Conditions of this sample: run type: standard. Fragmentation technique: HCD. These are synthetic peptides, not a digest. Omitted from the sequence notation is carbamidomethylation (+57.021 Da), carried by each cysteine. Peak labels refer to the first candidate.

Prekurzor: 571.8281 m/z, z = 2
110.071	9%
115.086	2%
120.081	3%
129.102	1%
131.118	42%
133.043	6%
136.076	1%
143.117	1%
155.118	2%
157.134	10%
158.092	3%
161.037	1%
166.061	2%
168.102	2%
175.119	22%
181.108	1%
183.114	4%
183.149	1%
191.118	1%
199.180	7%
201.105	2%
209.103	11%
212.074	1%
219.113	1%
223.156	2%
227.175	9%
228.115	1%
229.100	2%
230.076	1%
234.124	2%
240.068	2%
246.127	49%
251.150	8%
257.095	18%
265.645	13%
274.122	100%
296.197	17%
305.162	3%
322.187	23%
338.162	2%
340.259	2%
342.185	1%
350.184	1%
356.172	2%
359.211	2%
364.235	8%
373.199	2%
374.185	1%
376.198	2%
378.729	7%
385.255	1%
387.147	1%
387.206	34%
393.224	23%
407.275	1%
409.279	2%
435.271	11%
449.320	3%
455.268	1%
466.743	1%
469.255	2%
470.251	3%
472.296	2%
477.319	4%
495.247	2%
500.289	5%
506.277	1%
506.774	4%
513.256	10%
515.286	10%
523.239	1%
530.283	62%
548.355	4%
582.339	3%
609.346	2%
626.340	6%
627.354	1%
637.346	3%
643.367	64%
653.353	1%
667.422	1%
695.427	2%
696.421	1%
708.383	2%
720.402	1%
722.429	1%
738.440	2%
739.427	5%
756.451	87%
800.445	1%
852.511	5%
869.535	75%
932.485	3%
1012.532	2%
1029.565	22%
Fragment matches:
| m/z | ion |
|---|---|
| 110.071 | H immonium |
| 120.081 | F immonium |
| 133.043 | C(cam) immonium |
| 158.092 | y_1-NH3+ |
| 175.119 | y_1+ |
| 181.108 | internal-HA-CO |
| 191.118 | internal-AF-CO |
| 199.180 | internal-IL-CO |
| 209.103 | internal-HA |
| 219.113 | internal-AF |
| 223.156 | internal-LH-CO |
| 227.175 | internal-IL |
| 246.127 | a_2+ |
| 251.150 | internal-LH |
| 265.645 | y_4++ |
| 274.122 | b_2+ |
| 305.162 | y_2-NH3+ |
| 322.187 | y_2+ |
| 340.259 | internal-ILL |
| 356.172 | internal-HAF |
| 359.211 | a_3+ |
| 364.235 | internal-LLH |
| 376.198 | y_3-NH3+ |
| 378.729 | y_6++ |
| 387.206 | b_3+ |
| 393.224 | y_3+ |
| 435.271 | y_7++ |
| 469.255 | internal-LHAF |
| 472.296 | a_4+ |
| 477.319 | internal-ILLH |
| 500.289 | b_4+ |
| 506.774 | y_8-NH3++ |
| 513.256 | y_4-NH3+ |
| 515.286 | y_8++ |
| 530.283 | y_4+ |
| 626.340 | y_5-NH3+ |
| 643.367 | y_5+ |
| 739.427 | y_6-NH3+ |
| 756.451 | y_6+ |
| 852.511 | y_7-NH3+ |
| 869.535 | y_7+ |
| 1012.532 | y_8-NH3+ |
| 1029.565 | y_8+ |
Proposed peptides:
- LCILLHAFR, probability 0.99
Molecular formula: C53H87N15O11S | Precursor mass error: -1.2 ppm | Matched intensity: 81% | Bonds covered: 8 of 8 | Stretches of unproven order: none